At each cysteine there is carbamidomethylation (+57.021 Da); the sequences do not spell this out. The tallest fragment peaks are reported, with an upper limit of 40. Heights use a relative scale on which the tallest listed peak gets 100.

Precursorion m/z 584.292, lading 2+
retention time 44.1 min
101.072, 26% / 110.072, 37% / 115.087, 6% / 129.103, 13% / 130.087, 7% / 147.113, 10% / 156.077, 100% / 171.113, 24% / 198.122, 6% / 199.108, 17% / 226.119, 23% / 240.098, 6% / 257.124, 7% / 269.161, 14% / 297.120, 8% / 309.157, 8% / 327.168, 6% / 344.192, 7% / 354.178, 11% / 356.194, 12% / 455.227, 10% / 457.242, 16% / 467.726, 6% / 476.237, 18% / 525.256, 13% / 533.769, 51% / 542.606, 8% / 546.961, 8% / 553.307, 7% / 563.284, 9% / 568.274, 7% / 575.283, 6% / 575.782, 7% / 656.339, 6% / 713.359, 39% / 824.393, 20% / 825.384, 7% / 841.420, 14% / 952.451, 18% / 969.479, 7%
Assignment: TPQQGAQTSLH
Probability correct: 0.99
Lower-ranked matches: none
Theoretical neutral mass: 1166.5680 Da
Matched intensity: 83%
Backbone bonds with an ion: 9 of 10
Source protein: Retinol dehydrogenase 11 (RDH11, Q8TC12)
Stretches of unproven order: A6-Q7
Annotated peaks: 101.07 imm(Q), 110.07 imm(H), 156.08 y(1), 171.11 a(2), 199.11 b(2), 226.12 int. PQ, 257.12 int. QQ, 269.16 y(2), 309.16 b(3)-H2O, 327.17 b(3), 354.18 int. PQQ, 356.19 y(3), 455.23 b(4), 457.24 y(4), 476.24 y(9)-H2O 2+, 525.26 y(10)-NH3 2+, 533.77 y(10) 2+, 568.27 y(5)-NH3, 575.28 precursor-H2O 2+, 575.78 precursor-NH3 2+, 656.34 y(6), 713.36 y(7), 824.39 y(8)-NH3, 841.42 y(8), 952.45 y(9)-NH3, 969.48 y(9)

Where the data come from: Organism of origin: Homo sapiens. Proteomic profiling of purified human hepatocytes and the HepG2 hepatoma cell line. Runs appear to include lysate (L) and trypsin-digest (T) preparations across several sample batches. Conditions of this sample: method: Q Exactive, LC-MS/MS. Precursor fragmentation: HCD.